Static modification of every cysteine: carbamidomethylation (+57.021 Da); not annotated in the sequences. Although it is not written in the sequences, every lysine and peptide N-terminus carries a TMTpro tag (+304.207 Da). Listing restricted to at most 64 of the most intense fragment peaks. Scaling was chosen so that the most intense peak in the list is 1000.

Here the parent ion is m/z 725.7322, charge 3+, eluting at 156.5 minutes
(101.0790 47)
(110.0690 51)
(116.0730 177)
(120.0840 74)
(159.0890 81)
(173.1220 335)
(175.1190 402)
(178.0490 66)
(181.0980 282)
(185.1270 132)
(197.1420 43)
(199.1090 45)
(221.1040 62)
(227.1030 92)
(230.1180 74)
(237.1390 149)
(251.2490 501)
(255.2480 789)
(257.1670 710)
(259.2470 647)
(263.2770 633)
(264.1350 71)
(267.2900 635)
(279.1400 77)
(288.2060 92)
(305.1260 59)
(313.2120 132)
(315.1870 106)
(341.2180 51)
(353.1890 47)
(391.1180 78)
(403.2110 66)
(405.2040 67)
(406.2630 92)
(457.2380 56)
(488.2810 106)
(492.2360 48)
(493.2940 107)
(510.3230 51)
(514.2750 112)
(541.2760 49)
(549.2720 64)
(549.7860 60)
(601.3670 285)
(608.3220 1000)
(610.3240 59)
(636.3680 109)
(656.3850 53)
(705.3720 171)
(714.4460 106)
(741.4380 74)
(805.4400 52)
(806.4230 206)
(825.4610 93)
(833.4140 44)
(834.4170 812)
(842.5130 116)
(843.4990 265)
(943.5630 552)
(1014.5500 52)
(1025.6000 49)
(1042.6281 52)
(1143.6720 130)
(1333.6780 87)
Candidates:
* TSDPEPTTVTQILAELR (confident)
Modifications: only the fixed ones; Molecular formula: C88[13C]7H160N22[15N]2O33; Theoretical neutral mass: 2174.1755 Da; Precursor mass error: -0.3 ppm; Bond coverage: 14 of 16; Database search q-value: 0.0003
Assigned peaks:
(101.0790 47) (none)
(110.0690 51) (none)
(116.0730 177) (none)
(120.0840 74) (none)
(159.0890 81) (none)
(173.1220 335) (none)
(175.1190 402) (y1)
(178.0490 66) (none)
(181.0980 282) (none)
(185.1270 132) (none)
(197.1420 43) (none)
(199.1090 45) (none)
(221.1040 62) (none)
(227.1030 92) (none)
(230.1180 74) (none)
(237.1390 149) (none)
(251.2490 501) (none)
(255.2480 789) (none)
(257.1670 710) (none)
(259.2470 647) (none)
(263.2770 633) (none)
(264.1350 71) (none)
(267.2900 635) (none)
(279.1400 77) (none)
(288.2060 92) (y2)
(305.1260 59) (none)
(313.2120 132) (none)
(315.1870 106) (none)
(341.2180 51) (none)
(353.1890 47) (none)
(391.1180 78) (none)
(403.2110 66) (none)
(405.2040 67) (none)
(406.2630 92) (b1)
(457.2380 56) (none)
(488.2810 106) (y4)
(492.2360 48) (none)
(493.2940 107) (b2)
(510.3230 51) (none)
(514.2750 112) (none)
(541.2760 49) (none)
(549.2720 64) (none)
(549.7860 60) (none)
(601.3670 285) (y5)
(608.3220 1000) (b3)
(610.3240 59) (none)
(636.3680 109) (none)
(656.3850 53) (none)
(705.3720 171) (b4)
(714.4460 106) (y6)
(741.4380 74) (none)
(805.4400 52) (none)
(806.4230 206) (a5)
(825.4610 93) (none)
(833.4140 44) (none)
(834.4170 812) (b5)
(842.5130 116) (y7)
(843.4990 265) (none)
(943.5630 552) (y8)
(1014.5500 52) (none)
(1025.6000 49) (y9-17)
(1042.6281 52) (y9)
(1143.6720 130) (y10)
(1333.6780 87) (b10)

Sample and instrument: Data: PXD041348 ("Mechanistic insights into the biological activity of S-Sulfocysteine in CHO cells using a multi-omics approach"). The material is from Cricetulus griseus. Proteolysis was carried out with trypsin. These spectra were measured on timsTOF Pro.